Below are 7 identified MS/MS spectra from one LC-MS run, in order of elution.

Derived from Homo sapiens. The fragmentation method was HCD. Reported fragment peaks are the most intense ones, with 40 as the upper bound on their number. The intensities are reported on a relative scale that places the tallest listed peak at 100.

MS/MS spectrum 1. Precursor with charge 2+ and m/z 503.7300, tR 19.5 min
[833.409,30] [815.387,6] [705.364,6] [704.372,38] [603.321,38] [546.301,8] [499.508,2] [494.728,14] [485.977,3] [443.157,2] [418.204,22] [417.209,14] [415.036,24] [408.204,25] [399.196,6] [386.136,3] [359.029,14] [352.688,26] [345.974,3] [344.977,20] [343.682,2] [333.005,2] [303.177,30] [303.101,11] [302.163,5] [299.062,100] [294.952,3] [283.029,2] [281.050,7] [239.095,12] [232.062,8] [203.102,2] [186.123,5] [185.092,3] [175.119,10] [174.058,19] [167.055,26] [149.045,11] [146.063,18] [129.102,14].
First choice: (+42.01)-METGKDGAR
Match probability: 0.90
Runners-up: nothing close
Peak identities:
[833.409,30] [y(8)] [815.387,6] [n/a] [705.364,6] [n/a] [704.372,38] [y(7)] [603.321,38] [y(6)] [546.301,8] [y(5)] [499.508,2] [n/a] [494.728,14] [parent-18^2] [485.977,3] [n/a] [443.157,2] [b(4)-18] [418.204,22] [y(4)] [417.209,14] [y(8)^2] [415.036,24] [n/a] [408.204,25] [y(8)-18^2] [399.196,6] [n/a] [386.136,3] [b(3)-18] [359.029,14] [n/a] [352.688,26] [y(7)^2] [345.974,3] [n/a] [344.977,20] [n/a] [343.682,2] [y(7)-18^2] [333.005,2] [n/a] [303.177,30] [y(3)] [303.101,11] [b(2)] [302.163,5] [y(6)^2] [299.062,100] [n/a] [294.952,3] [n/a] [283.029,2] [n/a] [281.050,7] [n/a] [239.095,12] [n/a] [232.062,8] [n/a] [203.102,2] [n/a] [186.123,5] [internal GK] [185.092,3] [n/a] [175.119,10] [y(1)] [174.058,19] [b(1)] [167.055,26] [n/a] [149.045,11] [n/a] [146.063,18] [a(1)] [129.102,14] [n/a].

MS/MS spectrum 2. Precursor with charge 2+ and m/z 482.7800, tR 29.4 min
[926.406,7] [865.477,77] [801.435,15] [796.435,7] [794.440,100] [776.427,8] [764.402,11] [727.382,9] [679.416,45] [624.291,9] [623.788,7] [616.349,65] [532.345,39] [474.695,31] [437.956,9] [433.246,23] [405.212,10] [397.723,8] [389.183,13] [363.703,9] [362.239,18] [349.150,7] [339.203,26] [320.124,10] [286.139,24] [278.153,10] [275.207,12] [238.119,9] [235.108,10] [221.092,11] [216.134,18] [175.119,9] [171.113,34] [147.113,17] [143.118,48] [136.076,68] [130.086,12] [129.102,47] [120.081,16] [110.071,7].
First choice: VADFGLSKK
Match probability: 0.90
Runners-up: nothing close
Peak identities:
[926.406,7] [n/a] [865.477,77] [y(8)] [801.435,15] [n/a] [796.435,7] [n/a] [794.440,100] [y(7)] [776.427,8] [y(7)-18] [764.402,11] [n/a] [727.382,9] [n/a] [679.416,45] [y(6)] [624.291,9] [n/a] [623.788,7] [n/a] [616.349,65] [n/a] [532.345,39] [y(5)] [474.695,31] [n/a] [437.956,9] [n/a] [433.246,23] [y(8)^2] [405.212,10] [internal FGLS] [397.723,8] [y(7)^2] [389.183,13] [n/a] [363.703,9] [n/a] [362.239,18] [y(3)] [349.150,7] [n/a] [339.203,26] [n/a] [320.124,10] [internal DFG] [286.139,24] [b(3)] [278.153,10] [n/a] [275.207,12] [y(2)] [238.119,9] [n/a] [235.108,10] [n/a] [221.092,11] [n/a] [216.134,18] [internal SK] [175.119,9] [n/a] [171.113,34] [b(2)] [147.113,17] [y(1)] [143.118,48] [a(2)] [136.076,68] [n/a] [130.086,12] [y(1)-17] [129.102,47] [y(1)-18] [120.081,16] [F immonium] [110.071,7] [n/a].

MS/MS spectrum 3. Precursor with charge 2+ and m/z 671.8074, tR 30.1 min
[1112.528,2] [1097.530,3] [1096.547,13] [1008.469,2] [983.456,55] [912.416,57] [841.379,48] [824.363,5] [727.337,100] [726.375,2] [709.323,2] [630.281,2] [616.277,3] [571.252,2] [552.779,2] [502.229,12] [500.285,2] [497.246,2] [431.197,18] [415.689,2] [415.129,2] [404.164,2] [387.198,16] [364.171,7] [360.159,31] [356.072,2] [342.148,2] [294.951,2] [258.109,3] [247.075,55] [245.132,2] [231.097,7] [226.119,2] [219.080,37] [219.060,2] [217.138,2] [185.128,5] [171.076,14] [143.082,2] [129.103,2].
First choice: DMLAANPQDRPD
Match probability: 0.99
Runners-up: nothing close
Peak identities:
[1112.528,2] [n/a] [1097.530,3] [n/a] [1096.547,13] [y(10)] [1008.469,2] [n/a] [983.456,55] [y(9)] [912.416,57] [y(8)] [841.379,48] [b(8)] [824.363,5] [b(8)-17] [727.337,100] [y(6)] [726.375,2] [n/a] [709.323,2] [y(6)-18] [630.281,2] [y(5)] [616.277,3] [b(6)] [571.252,2] [n/a] [552.779,2] [n/a] [502.229,12] [b(5)] [500.285,2] [n/a] [497.246,2] [internal PQDR] [431.197,18] [b(4)] [415.689,2] [n/a] [415.129,2] [n/a] [404.164,2] [n/a] [387.198,16] [y(3)] [364.171,7] [y(6)^2] [360.159,31] [b(3)] [356.072,2] [n/a] [342.148,2] [b(3)-18] [294.951,2] [n/a] [258.109,3] [n/a] [247.075,55] [b(2)] [245.132,2] [internal ML] [231.097,7] [y(2)] [226.119,2] [internal PQ] [219.080,37] [a(2)] [219.060,2] [n/a] [217.138,2] [internal ML-28] [185.128,5] [internal LA] [171.076,14] [n/a] [143.082,2] [internal AA] [129.103,2] [n/a].

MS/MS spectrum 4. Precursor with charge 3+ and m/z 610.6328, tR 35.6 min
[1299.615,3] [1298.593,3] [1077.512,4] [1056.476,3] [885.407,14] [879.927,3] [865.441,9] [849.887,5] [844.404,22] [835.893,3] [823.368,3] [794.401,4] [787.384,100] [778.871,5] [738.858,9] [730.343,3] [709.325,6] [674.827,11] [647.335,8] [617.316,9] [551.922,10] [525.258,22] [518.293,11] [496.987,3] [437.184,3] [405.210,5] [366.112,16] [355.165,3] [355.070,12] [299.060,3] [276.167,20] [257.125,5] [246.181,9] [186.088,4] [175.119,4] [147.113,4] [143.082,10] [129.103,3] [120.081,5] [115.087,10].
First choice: AANPQDRPDAFELETR
Match probability: 0.99
Runners-up: nothing close
Peak identities:
[1299.615,3] [n/a] [1298.593,3] [n/a] [1077.512,4] [y(9)] [1056.476,3] [n/a] [885.407,14] [n/a] [879.927,3] [y(15)^2] [865.441,9] [y(7)] [849.887,5] [n/a] [844.404,22] [y(14)^2] [835.893,3] [y(14)-17^2] [823.368,3] [n/a] [794.401,4] [y(6)] [787.384,100] [y(13)^2] [778.871,5] [y(13)-17^2] [738.858,9] [y(12)^2] [730.343,3] [y(12)-17^2] [709.325,6] [internal PQDRPD] [674.827,11] [y(11)^2] [647.335,8] [y(5)] [617.316,9] [y(10)^2] [551.922,10] [n/a] [525.258,22] [y(13)^3] [518.293,11] [y(4)] [496.987,3] [n/a] [437.184,3] [n/a] [405.210,5] [y(3)] [366.112,16] [n/a] [355.165,3] [n/a] [355.070,12] [n/a] [299.060,3] [n/a] [276.167,20] [y(2)] [257.125,5] [b(3)] [246.181,9] [n/a] [186.088,4] [internal AN] [175.119,4] [y(1)] [147.113,4] [n/a] [143.082,10] [b(2)] [129.103,3] [n/a] [120.081,5] [F immonium] [115.087,10] [a(2)].

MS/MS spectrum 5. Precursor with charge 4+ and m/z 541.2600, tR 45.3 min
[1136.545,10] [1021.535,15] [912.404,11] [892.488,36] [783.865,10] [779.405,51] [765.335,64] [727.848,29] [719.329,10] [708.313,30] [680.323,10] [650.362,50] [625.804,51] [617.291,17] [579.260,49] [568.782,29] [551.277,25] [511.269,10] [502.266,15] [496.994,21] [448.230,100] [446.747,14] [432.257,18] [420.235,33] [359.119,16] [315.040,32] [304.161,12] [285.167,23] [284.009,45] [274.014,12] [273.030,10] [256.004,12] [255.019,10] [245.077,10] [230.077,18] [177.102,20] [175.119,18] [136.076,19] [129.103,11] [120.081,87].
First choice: RQYMEGFNDELEAFKER
Match probability: 0.90
Runners-up: nothing close
Peak identities:
[1136.545,10] [n/a] [1021.535,15] [y(8)] [912.404,11] [b(7)] [892.488,36] [y(7)] [783.865,10] [n/a] [779.405,51] [y(6)] [765.335,64] [b(6)] [727.848,29] [y(12)^2] [719.329,10] [y(12)-17^2] [708.313,30] [b(5)] [680.323,10] [a(5)] [650.362,50] [y(5)] [625.804,51] [y(10)^2] [617.291,17] [y(10)-17^2] [579.260,49] [n/a] [568.782,29] [y(9)^2] [551.277,25] [n/a] [511.269,10] [y(8)^2] [502.266,15] [y(8)-18^2] [496.994,21] [n/a] [448.230,100] [b(3)] [446.747,14] [y(7)^2] [432.257,18] [y(3)] [420.235,33] [a(3)] [359.119,16] [internal NDE] [315.040,32] [n/a] [304.161,12] [y(2)] [285.167,23] [b(2)] [284.009,45] [n/a] [274.014,12] [n/a] [273.030,10] [n/a] [256.004,12] [n/a] [255.019,10] [n/a] [245.077,10] [internal DE] [230.077,18] [internal ND] [177.102,20] [n/a] [175.119,18] [y(1)] [136.076,19] [Y immonium] [129.103,11] [n/a] [120.081,87] [F immonium].

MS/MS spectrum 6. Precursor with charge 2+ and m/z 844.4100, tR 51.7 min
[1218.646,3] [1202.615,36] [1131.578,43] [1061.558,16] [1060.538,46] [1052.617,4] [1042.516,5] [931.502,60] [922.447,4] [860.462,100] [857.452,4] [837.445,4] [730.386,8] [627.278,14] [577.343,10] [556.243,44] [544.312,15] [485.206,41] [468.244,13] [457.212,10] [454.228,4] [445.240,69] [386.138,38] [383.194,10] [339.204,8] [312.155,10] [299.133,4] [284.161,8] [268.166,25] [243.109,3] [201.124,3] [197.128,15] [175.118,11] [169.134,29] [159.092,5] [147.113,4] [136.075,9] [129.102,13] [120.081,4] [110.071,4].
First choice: (+43.01)-MDPVAAEAPGEAFLAR
Match probability: 0.90
Runners-up: nothing close
Peak identities:
[1218.646,3] [n/a] [1202.615,36] [y(12)] [1131.578,43] [y(11)] [1061.558,16] [n/a] [1060.538,46] [y(10)] [1052.617,4] [n/a] [1042.516,5] [n/a] [931.502,60] [y(9)] [922.447,4] [n/a] [860.462,100] [y(8)] [857.452,4] [n/a] [837.445,4] [n/a] [730.386,8] [n/a] [627.278,14] [n/a] [577.343,10] [y(5)] [556.243,44] [n/a] [544.312,15] [n/a] [485.206,41] [n/a] [468.244,13] [internal PVAAE] [457.212,10] [n/a] [454.228,4] [n/a] [445.240,69] [n/a] [386.138,38] [n/a] [383.194,10] [internal DPVA] [339.204,8] [internal PVAA] [312.155,10] [internal DPV] [299.133,4] [n/a] [284.161,8] [n/a] [268.166,25] [internal PVA] [243.109,3] [n/a] [201.124,3] [n/a] [197.128,15] [internal PV] [175.118,11] [y(1)] [169.134,29] [internal PV-28] [159.092,5] [n/a] [147.113,4] [n/a] [136.075,9] [n/a] [129.102,13] [n/a] [120.081,4] [F immonium] [110.071,4] [n/a].

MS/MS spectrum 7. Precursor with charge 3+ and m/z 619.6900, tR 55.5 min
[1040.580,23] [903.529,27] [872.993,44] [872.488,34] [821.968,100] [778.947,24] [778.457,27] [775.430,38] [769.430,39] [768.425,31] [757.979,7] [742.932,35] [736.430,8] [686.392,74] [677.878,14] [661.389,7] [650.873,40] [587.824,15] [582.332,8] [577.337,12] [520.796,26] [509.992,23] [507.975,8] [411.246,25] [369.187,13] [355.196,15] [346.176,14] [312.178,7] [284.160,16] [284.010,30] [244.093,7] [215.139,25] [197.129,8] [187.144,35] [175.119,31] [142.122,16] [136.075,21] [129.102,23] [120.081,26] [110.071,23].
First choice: LTSAIAFLHKNHIVHR
Match probability: 0.99
Runners-up: nothing close
Peak identities:
[1040.580,23] [y(8)] [903.529,27] [y(7)] [872.993,44] [y(15)^2 iso1] [872.488,34] [y(15)^2] [821.968,100] [y(14)^2] [778.947,24] [n/a] [778.457,27] [y(13)^2] [775.430,38] [y(6)] [769.430,39] [n/a] [768.425,31] [n/a] [757.979,7] [n/a] [742.932,35] [y(12)^2] [736.430,8] [n/a] [686.392,74] [y(11)^2] [677.878,14] [y(11)-17^2] [661.389,7] [y(5)] [650.873,40] [y(10)^2] [587.824,15] [n/a] [582.332,8] [n/a] [577.337,12] [y(9)^2] [520.796,26] [y(8)^2] [509.992,23] [n/a] [507.975,8] [n/a] [411.246,25] [y(3)] [369.187,13] [n/a] [355.196,15] [b(4)-18] [346.176,14] [n/a] [312.178,7] [y(2)] [284.160,16] [b(3)-18] [284.010,30] [n/a] [244.093,7] [n/a] [215.139,25] [b(2)] [197.129,8] [b(2)-18] [187.144,35] [a(2)] [175.119,31] [y(1)] [142.122,16] [n/a] [136.075,21] [n/a] [129.102,23] [n/a] [120.081,26] [F immonium] [110.071,23] [H immonium].